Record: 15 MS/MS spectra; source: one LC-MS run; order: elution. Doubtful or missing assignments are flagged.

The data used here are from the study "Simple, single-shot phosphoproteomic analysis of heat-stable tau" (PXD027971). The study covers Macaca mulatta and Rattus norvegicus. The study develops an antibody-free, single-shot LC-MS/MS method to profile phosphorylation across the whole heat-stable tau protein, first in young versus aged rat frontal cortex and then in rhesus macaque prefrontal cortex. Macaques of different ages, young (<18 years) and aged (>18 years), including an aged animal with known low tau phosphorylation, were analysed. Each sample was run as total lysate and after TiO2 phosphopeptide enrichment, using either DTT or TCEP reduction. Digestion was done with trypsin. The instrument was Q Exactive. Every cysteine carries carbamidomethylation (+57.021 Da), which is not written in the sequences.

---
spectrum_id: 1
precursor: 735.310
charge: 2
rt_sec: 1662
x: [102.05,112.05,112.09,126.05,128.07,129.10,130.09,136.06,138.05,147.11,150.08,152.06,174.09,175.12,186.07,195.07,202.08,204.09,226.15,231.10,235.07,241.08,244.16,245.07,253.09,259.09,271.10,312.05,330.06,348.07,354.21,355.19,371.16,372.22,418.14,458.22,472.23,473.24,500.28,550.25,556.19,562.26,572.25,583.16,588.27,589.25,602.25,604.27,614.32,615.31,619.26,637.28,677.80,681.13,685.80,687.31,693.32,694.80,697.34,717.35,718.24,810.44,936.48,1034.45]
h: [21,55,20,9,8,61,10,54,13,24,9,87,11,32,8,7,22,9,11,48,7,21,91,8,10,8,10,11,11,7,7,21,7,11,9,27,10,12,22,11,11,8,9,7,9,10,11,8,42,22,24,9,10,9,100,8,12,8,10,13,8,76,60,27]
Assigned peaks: 147.11 = y1 +K | 244.16 = y2 +P | 372.22 = y3 +Q | 500.28 = y4 +Q | 614.32 = y5 +N | 810.44 = y7 +PV | 1034.45 = y9 +GS(ph) | 202.08 = b2 +NS | 129.10 = y1-H2O | 130.09 = y1-NH3 | 226.15 = y2-H2O | 354.21 = y3-H2O | 355.19 = y3-NH3 | 936.48 = y9-H3PO4 | 271.10 = b3-H2O | 418.14 = b4-H2O | 174.09 = a2 | 371.16 = internal NQQ
Potential peptides:
  NSSM(ox)GS(ph)PVNQQPK, probability 0.99
Calculated monoisotopic mass: 1468.6018 Da
Share of listed intensity explained: 39%
Order not shown by the fragments: N1-S2, S3-M4, G5-S6, P7-V8

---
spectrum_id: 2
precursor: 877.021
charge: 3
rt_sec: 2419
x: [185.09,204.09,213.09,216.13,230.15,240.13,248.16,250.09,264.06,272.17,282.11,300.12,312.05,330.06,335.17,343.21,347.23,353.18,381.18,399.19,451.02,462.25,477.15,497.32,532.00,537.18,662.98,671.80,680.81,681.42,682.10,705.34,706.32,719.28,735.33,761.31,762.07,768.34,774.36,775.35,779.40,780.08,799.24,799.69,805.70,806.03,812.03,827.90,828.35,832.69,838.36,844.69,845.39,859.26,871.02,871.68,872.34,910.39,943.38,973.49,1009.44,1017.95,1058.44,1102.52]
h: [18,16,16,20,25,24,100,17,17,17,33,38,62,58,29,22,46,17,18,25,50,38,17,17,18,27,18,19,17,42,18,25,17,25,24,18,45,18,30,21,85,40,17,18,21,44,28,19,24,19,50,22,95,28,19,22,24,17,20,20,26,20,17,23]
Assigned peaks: 248.16 = y2 +TK | 347.23 = y3 +V | 462.25 = y4 +D | 705.34 = y6 +NE | 872.34 = y7 +S(ph) | 943.38 = y8 +A | 230.15 = y2-H2O | 774.36 = y7-H3PO4 | 845.39 = y8-H3PO4 | 973.49 = y9-H3PO4 | 910.39 = y16-H3PO4^2 | 1017.95 = y18-H3PO4^2 | 213.09 = b2-H2O | 300.12 = b3-H3PO4 | 399.19 = b4-H3PO4 | 871.02 = prec-H2O^3
Potential peptides:
  ETS(ph)VSKEDTDQEEKAS(ph)NEDVTK, probability 0.50
  ET(ph)SVSKEDTDQEEKAS(ph)NEDVTK, probability 0.40
  ETSVS(ph)KEDTDQEEKAS(ph)NEDVTK, probability 0.05

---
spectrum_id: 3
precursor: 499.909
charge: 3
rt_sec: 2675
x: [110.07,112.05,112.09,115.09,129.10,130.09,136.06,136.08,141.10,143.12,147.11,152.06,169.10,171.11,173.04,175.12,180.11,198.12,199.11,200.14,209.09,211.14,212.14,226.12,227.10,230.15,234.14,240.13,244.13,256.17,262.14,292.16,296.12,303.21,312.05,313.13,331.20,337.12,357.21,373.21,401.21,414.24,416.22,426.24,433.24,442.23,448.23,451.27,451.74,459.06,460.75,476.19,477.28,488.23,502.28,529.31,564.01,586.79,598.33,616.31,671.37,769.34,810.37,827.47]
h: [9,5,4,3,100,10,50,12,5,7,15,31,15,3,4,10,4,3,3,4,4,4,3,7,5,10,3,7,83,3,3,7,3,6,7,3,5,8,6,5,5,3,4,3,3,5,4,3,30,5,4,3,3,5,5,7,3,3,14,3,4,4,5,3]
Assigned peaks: 147.11 = y1 +K | 373.21 = y3 +PE | 769.34 = y6 +TKS(ph) | 244.13 = b2 +DK | 129.10 = y1-H2O | 130.09 = y1-NH3 | 442.23 = y4-H3PO4 | 671.37 = y6-H3PO4 | 226.12 = b2-H2O | 227.10 = b2-NH3 | 426.24 = b4-H2O
Potential peptides:
  DKVTDGITKS(ph)PEK, probability 0.85
Calculated monoisotopic mass: 1496.7124 Da
Share of listed intensity explained: 39%
Order not shown by the fragments: D1-K2, V3-I7, T8-S10, P11-E12

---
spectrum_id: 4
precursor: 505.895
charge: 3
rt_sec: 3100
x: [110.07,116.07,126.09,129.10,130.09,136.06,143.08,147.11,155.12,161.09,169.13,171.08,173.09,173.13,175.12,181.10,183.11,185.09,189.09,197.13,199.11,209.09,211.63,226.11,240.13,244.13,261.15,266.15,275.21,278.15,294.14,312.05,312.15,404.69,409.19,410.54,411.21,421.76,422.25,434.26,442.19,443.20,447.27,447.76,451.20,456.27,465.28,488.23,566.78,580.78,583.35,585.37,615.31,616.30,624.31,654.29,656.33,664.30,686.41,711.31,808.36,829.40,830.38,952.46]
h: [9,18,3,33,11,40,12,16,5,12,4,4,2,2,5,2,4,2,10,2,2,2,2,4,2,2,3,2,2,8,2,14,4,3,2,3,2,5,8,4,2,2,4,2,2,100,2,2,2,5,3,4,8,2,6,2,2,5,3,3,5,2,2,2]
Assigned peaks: 147.11 = y1 +K | 278.15 = y2 +M | 409.19 = y3 +M | 654.29 = y6 +GST | 711.31 = y7 +G | 808.36 = y8 +P | 404.69 = y8^2 | 664.30 = y12^2 | 443.20 = y12^3 | 189.09 = b2 +ST | 129.10 = y1-H2O | 130.09 = y1-NH3 | 566.78 = y11-H3PO4^2 | 615.31 = y12-H3PO4^2 | 171.08 = b2-H2O | 411.21 = b9-H3PO4^2 | 451.20 = b9-H2O^2 | 161.09 = a2
Potential peptides:
  STPVRS(ph)PGGSTMMK, probability 0.99
Calculated monoisotopic mass: 1514.6623 Da
Share of listed intensity explained: 29%
Order not shown by the fragments: S1-T2, P3-S6, G9-T11

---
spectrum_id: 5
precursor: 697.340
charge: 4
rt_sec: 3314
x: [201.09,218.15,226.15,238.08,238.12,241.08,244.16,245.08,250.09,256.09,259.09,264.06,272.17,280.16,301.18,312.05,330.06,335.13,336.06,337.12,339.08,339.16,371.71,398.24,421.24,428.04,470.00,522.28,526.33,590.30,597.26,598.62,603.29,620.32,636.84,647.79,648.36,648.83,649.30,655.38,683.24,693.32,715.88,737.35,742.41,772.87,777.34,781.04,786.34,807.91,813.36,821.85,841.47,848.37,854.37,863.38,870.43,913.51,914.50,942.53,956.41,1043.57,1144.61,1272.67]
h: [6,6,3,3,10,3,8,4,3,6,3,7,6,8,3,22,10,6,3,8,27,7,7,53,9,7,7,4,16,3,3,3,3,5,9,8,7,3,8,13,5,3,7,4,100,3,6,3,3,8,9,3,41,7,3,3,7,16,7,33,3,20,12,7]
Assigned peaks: 244.16 = y2 +PK | 301.18 = y3 +G | 398.24 = y4 +P | 526.33 = y5 +K | 655.38 = y6 +E | 742.41 = y7 +S | 371.71 = y7^2 | 841.47 = y8 +V | 421.24 = y8^2 | 942.53 = y9 +T | 1043.57 = y10 +T | 522.28 = y10^2 | 1144.61 = y11 +T | 1272.67 = y13 +GA | 636.84 = y13^2 | 715.88 = y15^2 +SA | 807.91 = y17^2 +PS | 786.34 = b16^2 | 821.85 = b17^2 +A | 649.30 = b20^3 +TTT | 226.15 = y2-H2O | 256.09 = b3-H3PO4 | 336.06 = b3-H2O | 603.29 = b6-H3PO4 | 683.24 = b6-H2O | 737.35 = b16-H3PO4^2 | 777.34 = b16-H2O^2 | 772.87 = b17-H3PO4^2 | 813.36 = b17-NH3^2 | 863.38 = b18-H2O^2
Potential peptides:
  EGS(ph)PLHKQASGPSSAGATTTVSEKPGPK, probability 0.90
  EGSPLHKQAS(ph)GPSSAGATTTVSEKPGPK, probability 0.05
Calculated monoisotopic mass: 2785.3284 Da
Share of listed intensity explained: 63%
Order not shown by the fragments: E1-G11, P12-S13, S14-A15, P27-K28

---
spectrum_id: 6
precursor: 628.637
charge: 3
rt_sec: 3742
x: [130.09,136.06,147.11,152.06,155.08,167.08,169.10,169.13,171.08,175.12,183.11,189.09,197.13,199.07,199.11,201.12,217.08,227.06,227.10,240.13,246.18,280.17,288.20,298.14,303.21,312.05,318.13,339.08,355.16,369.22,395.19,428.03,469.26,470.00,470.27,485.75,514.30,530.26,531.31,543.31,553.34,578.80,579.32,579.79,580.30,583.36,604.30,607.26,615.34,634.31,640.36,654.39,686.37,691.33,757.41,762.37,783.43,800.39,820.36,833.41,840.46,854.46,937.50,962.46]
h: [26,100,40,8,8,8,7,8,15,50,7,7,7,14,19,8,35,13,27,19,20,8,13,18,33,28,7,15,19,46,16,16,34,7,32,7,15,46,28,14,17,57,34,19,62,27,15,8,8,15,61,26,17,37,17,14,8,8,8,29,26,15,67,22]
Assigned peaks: 175.12 = y1 +R | 369.22 = y3 +PP | 530.26 = y10^2 | 579.79 = y11^2 +V | 298.14 = b3 +EAP | 833.41 = y16-H2O^2
Potential peptides:
  EAPEIGEVWSTMGGAPPR, probability 0.55

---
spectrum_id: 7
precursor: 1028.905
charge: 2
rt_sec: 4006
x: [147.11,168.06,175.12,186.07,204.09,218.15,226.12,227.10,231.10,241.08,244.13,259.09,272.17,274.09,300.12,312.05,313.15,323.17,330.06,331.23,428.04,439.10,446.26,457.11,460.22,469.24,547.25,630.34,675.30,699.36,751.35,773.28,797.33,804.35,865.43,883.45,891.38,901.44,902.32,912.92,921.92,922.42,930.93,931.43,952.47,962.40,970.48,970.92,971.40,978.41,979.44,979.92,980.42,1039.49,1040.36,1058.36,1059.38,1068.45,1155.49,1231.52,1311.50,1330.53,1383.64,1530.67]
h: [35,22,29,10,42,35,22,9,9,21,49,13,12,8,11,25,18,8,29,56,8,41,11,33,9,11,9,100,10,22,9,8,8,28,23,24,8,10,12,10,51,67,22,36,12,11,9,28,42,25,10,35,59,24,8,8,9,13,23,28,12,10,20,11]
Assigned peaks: 147.11 = y1 +K | 218.15 = y2 +A | 331.23 = y3 +L | 446.26 = y4 +D | 630.34 = y6 +PS | 797.33 = y7 +S(ph) | 1068.45 = y10 +SPS | 1155.49 = y11 +S | 244.13 = b2 +KD | 773.28 = b6 | 902.32 = b7 +E | 699.36 = y7-H3PO4 | 883.45 = y9-H3PO4 | 970.48 = y10-H3PO4 | 226.12 = b2-H2O | 227.10 = b2-NH3 | 313.15 = b3-H3PO4 | 460.22 = b4-H3PO4 | 547.25 = b5-H3PO4 | 675.30 = b6-H3PO4 | 804.35 = b7-H3PO4 | 891.38 = b8-H3PO4 | 978.41 = b9-H3PO4 | 1058.36 = b9-H2O | 979.92 = prec-H3PO4^2 | 300.12 = internal PSD | 980.42 = prec-H3PO4^2 13C
Potential peptides:
  KDS(ph)FSQESSPSS(ph)PSDLAK, probability 0.50
  KDSFS(ph)QESSPSS(ph)PSDLAK, probability 0.30

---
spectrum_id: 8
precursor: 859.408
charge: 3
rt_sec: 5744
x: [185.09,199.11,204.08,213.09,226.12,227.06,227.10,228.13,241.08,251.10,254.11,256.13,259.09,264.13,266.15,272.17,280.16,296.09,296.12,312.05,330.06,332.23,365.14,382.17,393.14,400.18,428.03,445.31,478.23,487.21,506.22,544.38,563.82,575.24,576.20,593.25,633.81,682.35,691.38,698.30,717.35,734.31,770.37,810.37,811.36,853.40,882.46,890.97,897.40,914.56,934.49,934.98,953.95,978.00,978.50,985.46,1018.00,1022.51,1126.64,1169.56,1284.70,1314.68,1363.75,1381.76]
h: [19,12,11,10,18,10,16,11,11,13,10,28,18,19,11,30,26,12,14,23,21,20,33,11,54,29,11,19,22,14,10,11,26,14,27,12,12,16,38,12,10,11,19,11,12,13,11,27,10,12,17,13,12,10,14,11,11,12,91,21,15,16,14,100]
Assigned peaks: 332.23 = y3 +GKK | 445.31 = y4 +L | 544.38 = y5 +V | 914.56 = y8 +EQL | 1126.64 = y10 +PD | 563.82 = y10^2 | 1284.70 = y12 +GT | 1381.76 = y13 +P | 691.38 = y13^2 | 890.97 = y17^2 | 978.00 = y19^2 +SS | 1363.75 = y13-H2O | 882.46 = y17-NH3^2 | 227.06 = b2-H2O | 698.30 = b7-H3PO4 | 853.40 = prec-H2O^3 | 256.13 = internal PGT | 400.18 = internal PSSQ | 978.50 = y19^2 13C
Potential peptides:
  EDS(ph)PLSSPSSQPGTPDEQLVLGKK, probability 0.85
Calculated monoisotopic mass: 2575.2055 Da
Share of listed intensity explained: 41%
Order not shown by the fragments: E1-L5, P8-Q11, G13-T14, P15-D16, E17-L19, G22-K24

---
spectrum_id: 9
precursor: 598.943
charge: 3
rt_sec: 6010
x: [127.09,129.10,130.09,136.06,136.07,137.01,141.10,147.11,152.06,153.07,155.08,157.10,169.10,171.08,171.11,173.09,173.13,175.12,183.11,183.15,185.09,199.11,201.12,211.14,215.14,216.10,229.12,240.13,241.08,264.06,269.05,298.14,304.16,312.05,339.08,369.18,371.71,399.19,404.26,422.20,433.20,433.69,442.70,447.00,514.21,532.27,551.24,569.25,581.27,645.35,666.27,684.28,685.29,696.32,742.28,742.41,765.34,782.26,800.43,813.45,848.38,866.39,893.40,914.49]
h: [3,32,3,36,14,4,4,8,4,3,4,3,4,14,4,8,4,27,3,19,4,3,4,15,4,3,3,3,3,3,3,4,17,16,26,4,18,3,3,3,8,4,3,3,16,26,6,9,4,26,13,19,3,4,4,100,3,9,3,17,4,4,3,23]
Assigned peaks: 175.12 = y1 +R | 304.16 = y2 +E | 433.20 = y3 +E | 532.27 = y4 +V | 645.35 = y5 +L | 742.41 = y6 +P | 371.71 = y6^2 | 813.45 = y7 +A | 914.49 = y8 +T | 269.05 = b2 +ST(ph) | 782.26 = b7 | 171.08 = b2-H3PO4 | 369.18 = b4-H3PO4 | 569.25 = b6-H3PO4 | 684.28 = b7-H3PO4 | 141.10 = internal AP-CO | 155.08 = internal TA-H2O | 169.10 = internal AP | 171.11 = internal PT-CO | 173.09 = internal TA | 173.13 = internal VT-CO | 183.11 = internal VT-H2O | 183.15 = internal PL-CO | 199.11 = internal PT | 201.12 = internal VT | 211.14 = internal PL | 229.12 = internal VE | 399.19 = internal PTAE | 514.21 = internal PTAED
Potential peptides:
  ST(ph)PTAEDVTAPLVEER, probability 0.55
  S(ph)TPTAEDVTAPLVEER, probability 0.40

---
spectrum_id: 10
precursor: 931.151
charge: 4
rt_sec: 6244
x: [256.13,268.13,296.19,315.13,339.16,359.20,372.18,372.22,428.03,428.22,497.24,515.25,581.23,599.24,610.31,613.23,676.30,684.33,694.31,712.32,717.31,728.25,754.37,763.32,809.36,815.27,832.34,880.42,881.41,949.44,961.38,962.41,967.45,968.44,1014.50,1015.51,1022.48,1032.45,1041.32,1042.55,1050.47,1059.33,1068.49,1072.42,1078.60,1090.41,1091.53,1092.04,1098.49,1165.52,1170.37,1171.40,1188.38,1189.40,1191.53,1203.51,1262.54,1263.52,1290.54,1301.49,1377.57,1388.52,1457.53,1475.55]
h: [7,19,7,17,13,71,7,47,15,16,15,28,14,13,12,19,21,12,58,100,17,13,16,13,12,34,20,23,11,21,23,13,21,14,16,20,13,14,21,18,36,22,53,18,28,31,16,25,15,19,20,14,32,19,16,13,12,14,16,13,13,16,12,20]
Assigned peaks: 359.20 = y3 +PSR | 613.23 = y5 +SS(ph) | 728.25 = y6 +D | 815.27 = y7 +S | 1188.38 = y10 +EED | 1301.49 = y11 +L | 1388.52 = y12 +S | 1475.55 = y13 +S | 599.24 = b6 | 712.32 = b7 +L | 809.36 = b8 +P | 880.42 = b9 +A | 967.45 = b10 +S | 1068.49 = b11 +T | 881.41 = b18^2 | 428.22 = y4-H3PO4 | 515.25 = y5-H3PO4 | 717.31 = y7-H3PO4 | 832.34 = y8-H3PO4 | 961.38 = y9-H3PO4 | 1090.41 = y10-H3PO4 | 1170.37 = y10-H2O | 1171.40 = y10-NH3 | 1203.51 = y11-H3PO4 | 1290.54 = y12-H3PO4 | 1377.57 = y13-H3PO4 | 1457.53 = y13-H2O | 581.23 = b6-H2O | 694.31 = b7-H2O | 949.44 = b10-H2O | 1050.47 = b11-H2O | 684.33 = a7 | 256.13 = internal PAS | 372.18 = internal LEE
Potential peptides:
  GEHSSTLPASTPSYTSGTSPTSLSSLEEDSDSS(ph)PSR, probability 0.85
Calculated monoisotopic mass: 3720.5800 Da
Share of listed intensity explained: 61%
Order not shown by the fragments: G1-T6, P12-T18, S19-L23, E27-D29, S32-S33, P34-R36

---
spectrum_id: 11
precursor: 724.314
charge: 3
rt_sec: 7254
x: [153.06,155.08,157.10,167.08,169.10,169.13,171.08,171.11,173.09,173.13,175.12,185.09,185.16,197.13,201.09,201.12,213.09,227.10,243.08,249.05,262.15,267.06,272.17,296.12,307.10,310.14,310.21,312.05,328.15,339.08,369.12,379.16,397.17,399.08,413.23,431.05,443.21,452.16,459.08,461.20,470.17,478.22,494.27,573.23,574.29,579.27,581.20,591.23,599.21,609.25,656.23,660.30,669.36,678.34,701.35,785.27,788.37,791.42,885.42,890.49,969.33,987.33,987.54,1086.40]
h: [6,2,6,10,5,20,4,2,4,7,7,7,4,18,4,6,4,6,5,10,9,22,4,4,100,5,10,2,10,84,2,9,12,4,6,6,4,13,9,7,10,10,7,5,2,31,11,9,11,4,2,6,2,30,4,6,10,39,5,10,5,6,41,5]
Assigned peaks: 175.12 = y1 +R | 262.15 = y2 +S | 478.22 = y4 +SE | 579.27 = y5 +T | 678.34 = y6 +V | 791.42 = y7 +L | 890.49 = y8 +V | 987.54 = y9 +P | 494.27 = y9^2 | 243.08 = b2 +(pyro)-QM | 461.20 = y4-NH3 | 369.12 = b4-H3PO4 | 470.17 = b5-H3PO4 | 599.21 = b6-H3PO4 | 656.23 = b7-H3PO4 | 785.27 = b8-H3PO4 | 987.33 = b10-H3PO4 | 1086.40 = b11-H3PO4 | 310.21 = internal PVL
Potential peptides:
  (pyro)-QMGS(ph)TEGESDVPVLVTSESR, probability 0.65
  (pyro)-QMGST(ph)EGESDVPVLVTSESR, probability 0.25
  (pyro)-QMGSTEGES(ph)DVPVLVTSESR, probability 0.10

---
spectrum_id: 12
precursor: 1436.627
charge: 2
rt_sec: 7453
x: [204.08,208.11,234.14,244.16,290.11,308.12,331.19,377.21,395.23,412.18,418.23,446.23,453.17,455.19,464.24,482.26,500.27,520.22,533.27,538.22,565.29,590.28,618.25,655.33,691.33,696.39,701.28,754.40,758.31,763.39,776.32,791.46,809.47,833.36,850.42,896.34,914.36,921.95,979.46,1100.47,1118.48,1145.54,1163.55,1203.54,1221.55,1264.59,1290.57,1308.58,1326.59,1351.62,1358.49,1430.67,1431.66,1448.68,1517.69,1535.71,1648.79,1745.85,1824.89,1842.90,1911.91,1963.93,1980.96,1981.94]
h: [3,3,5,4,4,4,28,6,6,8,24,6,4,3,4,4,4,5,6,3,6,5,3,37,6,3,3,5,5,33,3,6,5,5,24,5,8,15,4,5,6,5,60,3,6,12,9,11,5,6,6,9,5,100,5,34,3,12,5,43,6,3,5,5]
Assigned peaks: 234.14 = y2 +SK | 331.19 = y3 +P | 418.23 = y4 +S | 565.29 = y5 +F | 763.39 = y7 +PT | 850.42 = y8 +S | 979.46 = y9 +E | 1163.55 = y11 +PS | 1264.59 = y12 +T | 1351.62 = y13 +S | 1448.68 = y14 +P | 1535.71 = y15 +S | 1648.79 = y16 +L | 1745.85 = y17 +P | 1842.90 = y18 +P | 921.95 = y18^2 | 308.12 = b3 +GYS | 618.25 = b5 +YF | 776.32 = b7 +TG | 1145.54 = y11-H2O | 1430.67 = y14-H2O | 1431.66 = y14-NH3 | 1517.69 = y15-H2O | 1824.89 = y18-H2O | 1911.91 = y19-H3PO4 | 290.11 = b3-H2O | 453.17 = b4-H2O | 758.31 = b7-H2O | 395.23 = internal PPLS | 482.26 = internal PLSPS
Potential peptides:
  GYSYFTGSS(ph)PPLSPSTPSESPTFSPSK, probability 0.80
  GYSYFTGS(ph)SPPLSPSTPSESPTFSPSK, probability 0.05

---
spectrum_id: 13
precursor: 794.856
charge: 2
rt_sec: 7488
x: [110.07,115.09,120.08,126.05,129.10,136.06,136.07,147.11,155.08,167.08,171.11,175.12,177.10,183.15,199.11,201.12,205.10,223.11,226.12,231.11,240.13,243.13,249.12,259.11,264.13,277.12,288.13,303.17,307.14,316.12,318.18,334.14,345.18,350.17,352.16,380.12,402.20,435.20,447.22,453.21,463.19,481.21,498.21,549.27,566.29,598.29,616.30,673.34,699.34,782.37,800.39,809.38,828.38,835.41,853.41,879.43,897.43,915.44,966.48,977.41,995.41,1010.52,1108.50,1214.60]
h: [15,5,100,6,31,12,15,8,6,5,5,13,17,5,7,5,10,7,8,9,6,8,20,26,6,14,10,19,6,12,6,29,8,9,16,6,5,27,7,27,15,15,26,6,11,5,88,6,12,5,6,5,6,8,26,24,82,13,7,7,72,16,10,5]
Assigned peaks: 175.12 = y1 +R | 303.17 = y2 +Q | 616.30 = y5 +PSE | 995.41 = y8 +PTT(ph) | 498.21 = y8^2 | 1108.50 = y9 +L | 277.12 = b2 +EF | 334.14 = b3 +G | 481.21 = b4 +F | 598.29 = y5-H2O | 699.34 = y6-H3PO4 | 350.17 = y6-H3PO4^2 | 800.39 = y7-H3PO4 | 897.43 = y8-H3PO4 | 977.41 = y8-H2O | 1010.52 = y9-H3PO4 | 1214.60 = y11-H3PO4 | 259.11 = b2-H2O | 316.12 = b3-H2O | 463.19 = b4-H2O | 249.12 = a2 | 453.21 = a4 | 171.11 = internal PT-CO | 177.10 = internal FG-CO | 199.11 = internal PT | 205.10 = internal FG | 318.18 = internal GFL | 352.16 = internal FGF | 380.12 = internal PTT(ph) | 120.08 = Imm-F
Potential peptides:
  EFGFLPTT(ph)PSEQR, probability 0.98
Calculated monoisotopic mass: 1587.6970 Da
Share of listed intensity explained: 67%
Order not shown by the fragments: E1-F2, P6-T8, P9-E11

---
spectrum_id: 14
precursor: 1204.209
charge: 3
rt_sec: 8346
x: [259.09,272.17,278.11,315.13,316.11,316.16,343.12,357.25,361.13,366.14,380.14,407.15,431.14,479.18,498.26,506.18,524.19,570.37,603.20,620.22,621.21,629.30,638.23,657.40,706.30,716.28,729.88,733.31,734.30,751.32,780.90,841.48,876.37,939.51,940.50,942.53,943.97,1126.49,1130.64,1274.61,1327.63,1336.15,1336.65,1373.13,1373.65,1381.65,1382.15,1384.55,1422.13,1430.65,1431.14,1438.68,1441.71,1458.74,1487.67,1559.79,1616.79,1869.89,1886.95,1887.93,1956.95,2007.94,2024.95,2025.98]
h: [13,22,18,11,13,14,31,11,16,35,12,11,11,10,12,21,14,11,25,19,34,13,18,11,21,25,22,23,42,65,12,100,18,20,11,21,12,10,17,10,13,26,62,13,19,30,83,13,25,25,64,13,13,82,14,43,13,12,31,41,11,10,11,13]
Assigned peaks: 357.25 = y3 +PLK | 570.37 = y5 +GR | 657.40 = y6 +S | 841.48 = y8 +PS | 942.53 = y9 +T | 1458.74 = y15 | 729.88 = y15^2 | 1559.79 = y16 +T | 1886.95 = y19 +PTE | 943.97 = y19^2 | 1430.65 = y27^2 | 361.13 = b4 | 524.19 = b5 +Y | 638.23 = b6 +N | 751.32 = b7 +L | 1441.71 = y15-NH3 | 1869.89 = y19-NH3 | 1381.65 = y27-H3PO4^2 | 1422.13 = y27-NH3^2 | 343.12 = b4-H2O | 506.18 = b5-H2O | 620.22 = b6-H2O | 621.21 = b6-NH3 | 733.31 = b7-H2O | 734.30 = b7-NH3 | 278.11 = internal YN | 316.16 = internal PAF | 380.14 = internal SEY | 407.15 = internal EYN | 1382.15 = y27-H3PO4^2 13C
Potential peptides:
  SGSEYNLPAFMSLCS(ph)PTETPSGSSTTPSSGRPLK, probability 0.60
  SGSEYNLPAFMS(ph)LCSPTETPSGSSTTPSSGRPLK, probability 0.30

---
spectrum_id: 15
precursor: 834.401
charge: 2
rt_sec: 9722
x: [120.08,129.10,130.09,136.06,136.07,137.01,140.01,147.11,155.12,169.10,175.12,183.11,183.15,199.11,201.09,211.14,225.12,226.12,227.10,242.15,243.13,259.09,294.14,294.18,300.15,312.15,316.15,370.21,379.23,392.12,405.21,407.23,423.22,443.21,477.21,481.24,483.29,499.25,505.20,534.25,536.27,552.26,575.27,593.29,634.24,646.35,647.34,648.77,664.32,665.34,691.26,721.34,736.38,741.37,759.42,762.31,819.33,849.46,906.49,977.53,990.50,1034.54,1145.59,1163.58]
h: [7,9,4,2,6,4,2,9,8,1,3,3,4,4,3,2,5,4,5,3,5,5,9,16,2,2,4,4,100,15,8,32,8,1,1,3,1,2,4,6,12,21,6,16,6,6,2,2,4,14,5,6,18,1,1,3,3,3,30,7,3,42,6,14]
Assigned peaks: 147.11 = y1 +K | 294.18 = y2 +F | 423.22 = y3 +E | 552.26 = y4 +E | 665.34 = y5 +I | 736.38 = y6 +A | 849.46 = y7 +L | 906.49 = y8 +G | 977.53 = y9 +A | 1034.54 = y10 +G | 1163.58 = y11 +E | 225.12 = b2 +(pyro)-QL | 392.12 = b3 +S(ph) | 505.20 = b4 +L | 634.24 = b5 +E | 691.26 = b6 +G | 762.31 = b7 +A | 819.33 = b8 +G | 129.10 = y1-H2O | 130.09 = y1-NH3 | 405.21 = y3-H2O | 534.25 = y4-H2O | 647.34 = y5-H2O | 1145.59 = y11-H2O | 294.14 = b3-H3PO4 | 407.23 = b4-H3PO4 | 536.27 = b5-H3PO4 | 593.29 = b6-H3PO4 | 664.32 = b7-H3PO4 | 721.34 = b8-H3PO4 | 477.21 = a4 | 242.15 = internal AGL | 243.13 = internal LE | 259.09 = internal EE | 300.15 = internal LEG | 443.21 = internal AIEE | 120.08 = Imm-F
Potential peptides:
  (pyro)-QLS(ph)LEGAGLAIEEFK, probability 0.99
Calculated monoisotopic mass: 1666.7855 Da
Share of listed intensity explained: 66%
Order not shown by the fragments: Q1-L2